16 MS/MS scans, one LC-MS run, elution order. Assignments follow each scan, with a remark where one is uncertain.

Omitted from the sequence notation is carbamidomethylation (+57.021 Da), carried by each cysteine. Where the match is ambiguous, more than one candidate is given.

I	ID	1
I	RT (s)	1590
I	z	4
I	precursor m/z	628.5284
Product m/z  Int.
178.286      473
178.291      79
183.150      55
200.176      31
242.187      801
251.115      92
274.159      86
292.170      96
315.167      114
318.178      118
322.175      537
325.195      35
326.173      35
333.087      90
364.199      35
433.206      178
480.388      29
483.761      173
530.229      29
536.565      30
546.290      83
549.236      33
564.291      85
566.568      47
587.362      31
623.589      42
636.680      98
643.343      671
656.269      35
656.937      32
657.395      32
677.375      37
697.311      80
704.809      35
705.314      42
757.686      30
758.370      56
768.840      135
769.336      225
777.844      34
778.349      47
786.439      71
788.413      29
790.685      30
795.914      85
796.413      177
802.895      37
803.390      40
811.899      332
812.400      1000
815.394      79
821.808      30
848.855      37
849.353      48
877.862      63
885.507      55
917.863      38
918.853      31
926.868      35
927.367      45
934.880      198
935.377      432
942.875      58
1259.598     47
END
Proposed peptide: LNHQAISATHCCE(me)CGDPIDE(me)R, probability 0.85
Elemental formula: C100H159N33O37S3; Error: +4.3 ppm; Backbone bonds with an ion: 10 of 20; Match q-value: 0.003
Peaks accounted for: 318.178: y2 | 433.206: y3 | 546.290: y4 | 643.343: y5 | 322.175: y5++ | 758.370: y6 | 815.394: y7 | 917.863: y15++ | 564.291: b5 | 677.375: b6 | 697.311: b12++ | 768.840: b13++ | 848.855: b14++ | 934.880: b16++ | 623.589: b16+++ | 326.173: int. DPI | 333.087: int. CGD | 769.336: b13++ isotope | 849.353: b14++ isotope | 935.377: b16++ isotope

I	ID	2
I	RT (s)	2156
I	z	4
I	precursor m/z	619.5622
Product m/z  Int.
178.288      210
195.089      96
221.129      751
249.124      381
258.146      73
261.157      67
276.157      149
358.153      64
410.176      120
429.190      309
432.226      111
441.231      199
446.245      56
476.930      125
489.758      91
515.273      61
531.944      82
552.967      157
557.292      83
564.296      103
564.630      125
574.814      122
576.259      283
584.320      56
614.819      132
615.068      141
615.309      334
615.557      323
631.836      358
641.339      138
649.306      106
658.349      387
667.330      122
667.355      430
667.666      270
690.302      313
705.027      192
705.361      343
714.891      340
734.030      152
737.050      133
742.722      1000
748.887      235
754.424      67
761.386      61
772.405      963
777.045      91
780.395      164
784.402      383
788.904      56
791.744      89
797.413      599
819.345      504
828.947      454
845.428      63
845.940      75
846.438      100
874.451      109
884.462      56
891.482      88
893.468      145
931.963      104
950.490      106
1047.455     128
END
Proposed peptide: HGYAFNELDLGKREPVTE(me)EEK, probability 0.45 / HGYAFNELDLGKREPVTEE(me)EK, probability 0.45
The doubt is over which residue is modified.
Protein: Macrodomain Ori protein (maoP, P0ADN4); Taxon: Escherichia coli
Peaks accounted for, assuming the first: 276.157: y2 | 649.306: y5 | 845.428: y7 | 658.349: y11++ | 714.891: y12++ | 476.930: y12+++ | 772.405: y13++ | 515.273: y13+++ | 828.947: y14++ | 552.967: y14+++ | 893.468: y15++ | 950.490: y16++ | 195.089: b2 | 358.153: b3 | 429.190: b4 | 576.259: b5 | 690.302: b6 | 819.345: b7 | 410.176: b7++ | 1047.455: b9 | 734.030: b19+++ | 777.045: b20+++ | 258.146: y2-H2O | 884.462: y15-H2O++ | 615.309: precursor-NH3++++ | 615.557: precursor-NH3++++ isotope

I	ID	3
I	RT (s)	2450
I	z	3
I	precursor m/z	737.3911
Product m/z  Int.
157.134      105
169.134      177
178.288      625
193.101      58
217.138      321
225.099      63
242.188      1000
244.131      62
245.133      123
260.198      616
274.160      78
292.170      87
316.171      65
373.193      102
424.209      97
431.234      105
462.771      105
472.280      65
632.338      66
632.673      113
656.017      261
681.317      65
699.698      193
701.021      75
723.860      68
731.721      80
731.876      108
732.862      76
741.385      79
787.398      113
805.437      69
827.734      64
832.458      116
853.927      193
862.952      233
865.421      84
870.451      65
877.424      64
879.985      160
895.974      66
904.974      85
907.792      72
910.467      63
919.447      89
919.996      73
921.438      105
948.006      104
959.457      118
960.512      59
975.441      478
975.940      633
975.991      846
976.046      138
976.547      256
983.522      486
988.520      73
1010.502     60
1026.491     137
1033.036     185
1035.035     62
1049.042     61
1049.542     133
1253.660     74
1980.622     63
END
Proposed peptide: IMAGIDKDIE(me)GEARPQPDIK, probability 0.40 / IMAGIDKDIEGE(me)ARPQPDIK, probability 0.40
The doubt is over which residue is modified.
Protein: Energy-dependent translational throttle protein EttA (ettA, P0A9W4); Taxon: Escherichia coli
Peaks accounted for, assuming the first: 260.198: y2 | 472.280: y4 | 462.771: y8++ | 1253.660: y11 | 741.385: y13++ | 805.437: y14++ | 862.952: y15++ | 948.006: y17++ | 632.338: y17+++ | 983.522: y18++ | 656.017: y18+++ | 1049.042: y19++ | 699.698: y19+++ | 245.133: b2 | 316.171: b3 | 373.193: b4 | 975.991: b18++ | 242.188: y2-H2O | 217.138: a2 | 731.721: precursor-NH3+++ | 632.673: y17+++ isotope | 1049.542: y19++ isotope

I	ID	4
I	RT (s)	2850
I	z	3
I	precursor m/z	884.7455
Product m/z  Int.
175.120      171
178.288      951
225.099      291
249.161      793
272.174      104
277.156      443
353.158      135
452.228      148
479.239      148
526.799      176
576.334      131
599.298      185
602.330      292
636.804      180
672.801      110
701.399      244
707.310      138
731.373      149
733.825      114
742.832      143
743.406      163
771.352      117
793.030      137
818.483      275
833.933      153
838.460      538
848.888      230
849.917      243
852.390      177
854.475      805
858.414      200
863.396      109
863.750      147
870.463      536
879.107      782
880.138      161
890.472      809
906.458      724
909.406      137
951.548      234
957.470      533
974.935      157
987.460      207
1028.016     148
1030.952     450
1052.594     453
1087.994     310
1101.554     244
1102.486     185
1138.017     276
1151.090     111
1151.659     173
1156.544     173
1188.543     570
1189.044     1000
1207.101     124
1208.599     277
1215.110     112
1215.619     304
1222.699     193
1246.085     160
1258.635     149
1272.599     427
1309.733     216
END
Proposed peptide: YITTLNENYHMPAM(ox)PEGAEEGIR, probability 0.90
Elemental formula: C114H174N30O39S2; Error: +5.7 ppm; Backbone bonds with an ion: 9 of 22; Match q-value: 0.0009; Protein: Pyruvate dehydrogenase E1 component (aceE, P0AFG9); Taxon: Escherichia coli; Peptide ends: one end was not made by the enzyme
Peaks accounted for: 175.120: y1 | 731.373: y7 | 957.470: y9 | 479.239: y9++ | 1272.599: y12 | 636.804: y12++ | 852.390: y15++ | 909.406: y16++ | 1030.952: y18++ | 1138.017: y20++ | 1188.543: y21++ | 277.156: b2 | 1208.599: y12-CH4SO | 1156.544: y21-CH4SO++ | 249.161: a2 | 1189.044: y21++ isotope

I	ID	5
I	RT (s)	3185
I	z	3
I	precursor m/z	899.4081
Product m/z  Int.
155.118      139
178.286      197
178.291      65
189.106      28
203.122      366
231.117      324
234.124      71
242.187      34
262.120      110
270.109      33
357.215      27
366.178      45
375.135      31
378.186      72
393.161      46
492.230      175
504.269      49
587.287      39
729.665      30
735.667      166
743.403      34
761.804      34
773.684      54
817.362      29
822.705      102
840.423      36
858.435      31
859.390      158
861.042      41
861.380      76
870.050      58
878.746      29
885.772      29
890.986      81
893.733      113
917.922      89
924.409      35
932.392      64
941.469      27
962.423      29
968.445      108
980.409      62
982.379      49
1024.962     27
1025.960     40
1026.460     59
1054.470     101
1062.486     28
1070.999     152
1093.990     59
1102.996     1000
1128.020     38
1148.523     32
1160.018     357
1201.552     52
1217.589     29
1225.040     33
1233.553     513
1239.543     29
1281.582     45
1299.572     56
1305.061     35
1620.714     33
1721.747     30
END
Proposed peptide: VMFNPGDTITSHDGW(diox)QM(ox)QVEEVK, probability 0.85
Elemental formula: C115H174N30O41S2; Error: +4.8 ppm; Backbone bonds with an ion: 11 of 22; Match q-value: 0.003; Protein: RNA polymerase-associated protein RapA (rapA, P60241); Taxon: Escherichia coli
Peaks accounted for: 504.269: y4 | 1281.582: y10 | 1620.714: y13 | 1721.747: y14 | 861.380: y14++ | 917.922: y15++ | 968.445: y16++ | 1025.960: y17++ | 1054.470: y18++ | 1102.996: y19++ | 1160.018: y20++ | 773.684: y20+++ | 1233.553: y21++ | 822.705: y21+++ | 231.117: b2 | 378.186: b3 | 492.230: b4 | 357.215: y3-H2O | 1217.589: y10-CH4SO | 1070.999: y19-CH4SO++ | 1093.990: y19-H2O++ | 1128.020: y20-CH4SO++ | 1201.552: y21-CH4SO++ | 1225.040: y21-NH3++ | 203.122: a2 | 893.733: precursor-NH3+++ | 234.124: int. FN-CO | 262.120: int. FN | 270.109: int. PGD | 393.161: int. MFN | 1026.460: y17++ isotope

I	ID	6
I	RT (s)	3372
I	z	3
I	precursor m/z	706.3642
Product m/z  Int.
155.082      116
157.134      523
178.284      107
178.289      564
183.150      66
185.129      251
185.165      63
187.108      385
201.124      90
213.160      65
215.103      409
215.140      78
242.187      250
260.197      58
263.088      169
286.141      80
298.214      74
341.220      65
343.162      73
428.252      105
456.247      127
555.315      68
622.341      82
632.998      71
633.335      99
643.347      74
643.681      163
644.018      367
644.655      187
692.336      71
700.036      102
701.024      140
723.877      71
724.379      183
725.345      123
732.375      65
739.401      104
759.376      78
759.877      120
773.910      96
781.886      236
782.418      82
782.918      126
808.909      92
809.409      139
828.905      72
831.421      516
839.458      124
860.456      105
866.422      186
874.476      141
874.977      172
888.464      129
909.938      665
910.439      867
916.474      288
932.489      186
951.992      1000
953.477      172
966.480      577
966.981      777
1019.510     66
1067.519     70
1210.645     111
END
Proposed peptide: AE(me)AGIVISASHNPFYDNGIK, probability 0.40
Peaks accounted for: 260.197: y2 | 953.477: y8 | 1067.519: y9 | 725.345: y13++ | 781.886: y14++ | 831.421: y15++ | 916.474: y17++ | 951.992: y18++ | 215.103: b2 | 286.141: b3 | 343.162: b4 | 456.247: b5 | 555.315: b6 | 242.187: y2-H2O | 187.108: a2 | 428.252: a5 | 341.220: int. AGIV

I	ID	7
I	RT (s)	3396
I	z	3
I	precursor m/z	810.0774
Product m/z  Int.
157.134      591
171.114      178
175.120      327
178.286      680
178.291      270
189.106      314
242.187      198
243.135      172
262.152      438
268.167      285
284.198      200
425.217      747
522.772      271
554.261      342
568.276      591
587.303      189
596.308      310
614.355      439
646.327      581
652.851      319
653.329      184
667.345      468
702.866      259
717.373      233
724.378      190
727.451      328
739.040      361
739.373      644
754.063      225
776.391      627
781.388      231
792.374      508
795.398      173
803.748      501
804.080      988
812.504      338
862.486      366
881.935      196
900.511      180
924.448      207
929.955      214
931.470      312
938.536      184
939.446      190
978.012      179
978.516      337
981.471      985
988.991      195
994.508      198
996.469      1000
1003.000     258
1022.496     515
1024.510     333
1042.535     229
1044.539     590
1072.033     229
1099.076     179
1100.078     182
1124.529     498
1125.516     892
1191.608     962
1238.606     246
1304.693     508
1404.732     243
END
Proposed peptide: no confident match

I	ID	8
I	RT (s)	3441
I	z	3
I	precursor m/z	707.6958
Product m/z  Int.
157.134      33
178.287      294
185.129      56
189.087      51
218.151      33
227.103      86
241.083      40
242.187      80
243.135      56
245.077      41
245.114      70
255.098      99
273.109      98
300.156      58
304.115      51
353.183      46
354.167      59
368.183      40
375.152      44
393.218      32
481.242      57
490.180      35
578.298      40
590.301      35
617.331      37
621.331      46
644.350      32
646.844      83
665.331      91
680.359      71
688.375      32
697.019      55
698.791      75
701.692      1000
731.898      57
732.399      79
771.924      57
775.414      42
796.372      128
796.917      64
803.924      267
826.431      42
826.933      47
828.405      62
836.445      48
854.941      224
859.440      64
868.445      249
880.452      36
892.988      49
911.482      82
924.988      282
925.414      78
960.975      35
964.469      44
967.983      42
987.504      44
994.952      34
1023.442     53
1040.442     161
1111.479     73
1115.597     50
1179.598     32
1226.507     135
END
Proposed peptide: E(me)EIEGSGILSKDDIIDVM(ox)K, probability 0.45 / EE(me)IEGSGILSKDDIIDVM(ox)K, probability 0.45
The doubt is over which residue is modified.
Protein: DNA-directed RNA polymerase subunit beta (rpoB, P0A8V4); Taxon: Escherichia coli
Peaks accounted for, assuming the first: 393.218: y3 | 621.331: y5 | 964.469: y8 | 1179.598: y10 | 590.301: y10++ | 646.844: y11++ | 731.898: y13++ | 775.414: y14++ | 803.924: y15++ | 868.445: y16++ | 924.988: y17++ | 273.109: b2 | 1115.597: y10-CH4SO | 771.924: y15-CH4SO++ | 836.445: y16-CH4SO++ | 859.440: y16-H2O++ | 892.988: y17-CH4SO++ | 255.098: b2-H2O | 368.183: b3-H2O | 245.114: a2 | 701.692: precursor-H2O+++ | 243.135: int. EI | 300.156: int. IEG | 732.399: y13++ isotope

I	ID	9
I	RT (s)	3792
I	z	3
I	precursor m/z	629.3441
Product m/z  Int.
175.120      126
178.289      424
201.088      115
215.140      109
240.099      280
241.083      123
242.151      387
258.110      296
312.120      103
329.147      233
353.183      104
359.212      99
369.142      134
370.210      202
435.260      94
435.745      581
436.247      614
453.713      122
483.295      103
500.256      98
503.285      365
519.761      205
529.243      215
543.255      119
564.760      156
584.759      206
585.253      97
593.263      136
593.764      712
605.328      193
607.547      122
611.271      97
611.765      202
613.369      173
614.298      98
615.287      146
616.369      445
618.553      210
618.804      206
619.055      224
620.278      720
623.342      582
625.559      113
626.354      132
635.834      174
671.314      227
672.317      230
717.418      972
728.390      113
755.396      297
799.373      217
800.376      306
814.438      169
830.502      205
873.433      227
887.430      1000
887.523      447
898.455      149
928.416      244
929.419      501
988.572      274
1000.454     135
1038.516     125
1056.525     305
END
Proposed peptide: LQQIE(me)EE(me)TGLTIEQVK, probability 0.80 / LQQIE(me)E(me)ETGLTIEQVK, probability 0.05 / LQQIEE(me)E(me)TGLTIEQVK, probability 0.05
The doubt is over which residue is modified.
Protein: RNA polymerase sigma factor RpoD (rpoD, P00579); Taxon: Escherichia coli
Peaks accounted for, assuming the first: 503.285: y4 | 616.369: y5 | 717.418: y6 | 359.212: y6++ | 830.502: y7 | 887.523: y8 | 988.572: y9 | 242.151: b2 | 370.210: b3 | 483.295: b4 | 626.354: b5 | 755.396: b6 | 898.455: b7 | 1056.525: b9 | 435.260: y8-H2O++ | 353.183: b3-NH3 | 1038.516: b9-H2O | 623.342: precursor-H2O+++

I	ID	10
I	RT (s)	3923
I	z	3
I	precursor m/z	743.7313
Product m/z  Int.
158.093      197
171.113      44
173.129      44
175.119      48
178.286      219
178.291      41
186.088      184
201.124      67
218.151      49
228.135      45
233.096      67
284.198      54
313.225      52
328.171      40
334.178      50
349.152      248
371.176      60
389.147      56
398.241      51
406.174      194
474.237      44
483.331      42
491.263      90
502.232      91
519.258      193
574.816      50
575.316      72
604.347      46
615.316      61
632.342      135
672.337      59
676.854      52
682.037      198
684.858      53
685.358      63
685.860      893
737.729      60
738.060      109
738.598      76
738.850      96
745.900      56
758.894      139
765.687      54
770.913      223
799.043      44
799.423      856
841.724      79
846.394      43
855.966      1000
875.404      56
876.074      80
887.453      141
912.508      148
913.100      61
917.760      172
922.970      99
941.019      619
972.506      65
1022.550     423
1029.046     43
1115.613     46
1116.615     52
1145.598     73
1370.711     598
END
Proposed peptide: NAYGILGGIPQSE(me)FQHATIAK, probability 0.35
Peaks accounted for: 218.151: y2 | 1145.598: y10 | 1370.711: y12 | 685.860: y12++ | 770.913: y14++ | 799.423: y15++ | 855.966: y16++ | 912.508: y17++ | 941.019: y18++ | 1022.550: y19++ | 682.037: y19+++ | 186.088: b2 | 349.152: b3 | 406.174: b4 | 519.258: b5 | 632.342: b6 | 201.124: y2-NH3 | 313.225: y3-H2O | 676.854: y12-H2O++ | 389.147: b4-NH3 | 502.232: b5-NH3 | 615.316: b6-NH3 | 672.337: b7-NH3 | 158.093: a2 | 491.263: a5 | 604.347: a6 | 737.729: precursor-H2O+++ | 738.060: precursor-NH3+++ | 171.113: int. GI | 228.135: int. LGG | 284.198: int. GIL | 334.178: int. YGI

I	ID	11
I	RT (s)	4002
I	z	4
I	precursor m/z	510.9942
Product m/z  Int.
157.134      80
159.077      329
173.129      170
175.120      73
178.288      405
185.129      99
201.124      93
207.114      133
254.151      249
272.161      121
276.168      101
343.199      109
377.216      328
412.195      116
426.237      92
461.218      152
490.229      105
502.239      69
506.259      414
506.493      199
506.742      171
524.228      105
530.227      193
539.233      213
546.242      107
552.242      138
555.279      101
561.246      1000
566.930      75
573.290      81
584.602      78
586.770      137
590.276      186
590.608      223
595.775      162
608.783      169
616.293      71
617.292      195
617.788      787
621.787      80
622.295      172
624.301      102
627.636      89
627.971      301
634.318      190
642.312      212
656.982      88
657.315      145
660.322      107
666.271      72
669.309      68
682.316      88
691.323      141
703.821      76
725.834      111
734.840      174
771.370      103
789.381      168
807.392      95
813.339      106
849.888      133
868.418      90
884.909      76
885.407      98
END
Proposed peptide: none found

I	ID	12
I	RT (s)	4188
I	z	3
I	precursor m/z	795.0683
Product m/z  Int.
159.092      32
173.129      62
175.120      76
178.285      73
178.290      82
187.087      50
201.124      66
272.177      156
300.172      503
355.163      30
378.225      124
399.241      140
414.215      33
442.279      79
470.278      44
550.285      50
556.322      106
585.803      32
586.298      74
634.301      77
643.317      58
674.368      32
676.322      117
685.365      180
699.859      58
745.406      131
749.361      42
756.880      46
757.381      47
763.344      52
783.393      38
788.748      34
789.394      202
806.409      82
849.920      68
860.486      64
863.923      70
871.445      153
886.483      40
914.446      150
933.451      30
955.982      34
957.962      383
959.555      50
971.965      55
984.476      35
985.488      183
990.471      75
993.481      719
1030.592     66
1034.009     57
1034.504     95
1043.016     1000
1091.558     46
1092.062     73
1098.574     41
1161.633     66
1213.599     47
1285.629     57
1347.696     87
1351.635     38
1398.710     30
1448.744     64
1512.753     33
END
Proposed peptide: YLHLFAPEQADLNWENPAVR, probability 0.99
Elemental formula: C110H159N29O31; Error: +3.1 ppm; Backbone bonds with an ion: 12 of 19; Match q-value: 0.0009; Protein: Trehalose-6-phosphate hydrolase (treC, P28904); Taxon: Escherichia coli; Peptide ends: one end was not made by the enzyme
Peaks accounted for: 175.120: y1 | 442.279: y4 | 556.322: y5 | 685.365: y6 | 871.445: y7 | 985.488: y8 | 1098.574: y9 | 1213.599: y10 | 414.215: b3 | 674.368: b5 | 745.406: b6 | 550.285: b9++ | 585.803: b10++ | 1285.629: b11 | 643.317: b11++ | 1398.710: b12 | 699.859: b12++ | 1512.753: b13 | 756.880: b13++ | 849.920: b14++ | 914.446: b15++ | 789.394: precursor-NH3+++ | 355.163: int. PEQ | 159.092: imm. W | 757.381: b13++ isotope

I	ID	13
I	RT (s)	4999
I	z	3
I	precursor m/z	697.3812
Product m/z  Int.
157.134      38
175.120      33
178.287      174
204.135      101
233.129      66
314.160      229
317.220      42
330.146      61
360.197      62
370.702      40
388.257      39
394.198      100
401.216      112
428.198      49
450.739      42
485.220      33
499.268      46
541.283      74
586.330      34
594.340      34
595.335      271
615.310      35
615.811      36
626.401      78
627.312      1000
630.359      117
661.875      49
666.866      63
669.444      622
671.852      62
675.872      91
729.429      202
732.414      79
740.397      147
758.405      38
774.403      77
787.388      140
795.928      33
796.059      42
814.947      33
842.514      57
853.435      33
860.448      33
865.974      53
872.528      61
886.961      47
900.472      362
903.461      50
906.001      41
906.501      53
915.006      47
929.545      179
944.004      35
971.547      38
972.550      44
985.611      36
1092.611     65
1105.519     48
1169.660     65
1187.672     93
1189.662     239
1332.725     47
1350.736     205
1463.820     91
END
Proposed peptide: KILELAGFLDSYIPEPER, probability 0.90
Elemental formula: C97H152N22O29; Error: +5.8 ppm; Backbone bonds with an ion: 7 of 17; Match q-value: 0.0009; Protein: Elongation factor Tu (tufA, P0A6N3); Taxon: Escherichia coli; Peptide ends: one end was not made by the enzyme
Peaks accounted for: 175.120: y1 | 401.216: y3 | 627.312: y5 | 314.160: y5++ | 740.397: y6 | 370.702: y6++ | 903.461: y7 | 1105.519: y9 | 872.528: b8 | 985.611: b9 | 1187.672: b11 | 594.340: b11++ | 1350.736: b12 | 675.872: b12++ | 1463.820: b13 | 732.414: b13++ | 1169.660: b11-H2O | 1332.725: b12-H2O | 666.866: b12-H2O++

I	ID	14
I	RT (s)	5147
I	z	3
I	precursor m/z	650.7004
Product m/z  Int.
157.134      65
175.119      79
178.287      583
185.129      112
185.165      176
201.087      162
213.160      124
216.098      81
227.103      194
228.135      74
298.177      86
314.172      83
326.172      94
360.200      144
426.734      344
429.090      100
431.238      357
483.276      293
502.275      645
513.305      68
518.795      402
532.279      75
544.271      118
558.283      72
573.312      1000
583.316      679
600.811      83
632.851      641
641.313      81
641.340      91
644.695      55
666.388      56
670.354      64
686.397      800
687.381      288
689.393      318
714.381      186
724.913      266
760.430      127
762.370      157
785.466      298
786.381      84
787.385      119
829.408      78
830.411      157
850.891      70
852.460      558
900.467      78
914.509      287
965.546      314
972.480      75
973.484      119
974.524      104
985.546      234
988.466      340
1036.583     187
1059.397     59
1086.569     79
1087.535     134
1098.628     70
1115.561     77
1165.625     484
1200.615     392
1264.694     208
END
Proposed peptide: TAFGRRIYAIGGNLE(me)AAR, probability 0.30
Peaks accounted for: 175.119: y1 | 687.381: y6 | 914.509: y9 | 985.546: y10 | 689.393: b6 | 965.546: b8 | 483.276: b8++ | 1036.583: b9 | 518.795: b9++ | 670.354: y6-NH3 | 644.695: precursor-H2O+++

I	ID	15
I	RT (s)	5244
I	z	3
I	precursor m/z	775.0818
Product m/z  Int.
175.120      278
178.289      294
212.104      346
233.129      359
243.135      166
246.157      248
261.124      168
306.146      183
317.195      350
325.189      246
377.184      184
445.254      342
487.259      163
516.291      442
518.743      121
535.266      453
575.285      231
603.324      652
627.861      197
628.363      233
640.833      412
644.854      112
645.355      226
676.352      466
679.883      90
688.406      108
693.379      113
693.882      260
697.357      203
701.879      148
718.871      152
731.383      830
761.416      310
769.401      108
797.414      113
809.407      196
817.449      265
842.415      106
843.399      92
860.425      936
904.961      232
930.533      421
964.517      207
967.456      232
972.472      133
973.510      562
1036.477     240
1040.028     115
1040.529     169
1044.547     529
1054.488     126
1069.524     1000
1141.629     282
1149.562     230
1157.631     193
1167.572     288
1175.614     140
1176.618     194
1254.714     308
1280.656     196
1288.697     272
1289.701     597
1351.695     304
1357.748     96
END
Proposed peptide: KFELGLELPNLPYYIDGDVK, probability 0.40
Peaks accounted for: 809.407: y7 | 972.472: y8 | 1069.524: y9 | 535.266: y9++ | 697.357: y12++ | 688.406: b6 | 817.449: b7 | 930.533: b8 | 1141.629: b10 | 1254.714: b11 | 627.861: b11++ | 973.510: b17-NH3++ | 769.401: precursor-NH3+++ | 325.189: int. LPN | 628.363: b11++ isotope

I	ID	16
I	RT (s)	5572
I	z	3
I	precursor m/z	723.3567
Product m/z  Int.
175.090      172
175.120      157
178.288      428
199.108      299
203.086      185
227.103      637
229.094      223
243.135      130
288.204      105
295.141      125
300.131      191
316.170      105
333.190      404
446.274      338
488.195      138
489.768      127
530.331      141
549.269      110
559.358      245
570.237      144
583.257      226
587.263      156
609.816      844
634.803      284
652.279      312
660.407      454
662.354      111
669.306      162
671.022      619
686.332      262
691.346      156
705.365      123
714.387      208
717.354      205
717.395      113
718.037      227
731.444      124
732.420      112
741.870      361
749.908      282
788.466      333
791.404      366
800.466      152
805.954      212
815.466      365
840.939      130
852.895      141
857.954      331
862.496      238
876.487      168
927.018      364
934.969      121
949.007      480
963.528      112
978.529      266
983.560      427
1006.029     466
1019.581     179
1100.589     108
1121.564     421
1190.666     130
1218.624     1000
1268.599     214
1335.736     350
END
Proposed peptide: NNAGMVVTLM(ox)DW(diox)GATLLSAR, probability 0.90
Elemental formula: C91H150N26O31S2; Error: +3.7 ppm; Backbone bonds with an ion: 15 of 19; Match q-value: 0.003; Protein: Aldose 1-epimerase (galM, P0A9C3); Taxon: Escherichia coli
Peaks accounted for: 175.120: y1 | 333.190: y3 | 446.274: y4 | 559.358: y5 | 660.407: y6 | 731.444: y7 | 788.466: y8 | 1121.564: y10 | 1268.599: y11 | 634.803: y11++ | 691.346: y12++ | 741.870: y13++ | 791.404: y14++ | 840.939: y15++ | 934.969: y17++ | 229.094: b2 | 300.131: b3 | 488.195: b5 | 587.263: b6 | 686.332: b7 | 570.237: b6-NH3 | 669.306: b7-NH3 | 717.354: precursor-H2O+++

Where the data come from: Taxonomy: Escherichia coli. Sample conditions: fraction: peptide SEC fraction 8. Proteolysis: trypsin. Spectra from Orbitrap Fusion Lumos, fragmentation method HCD.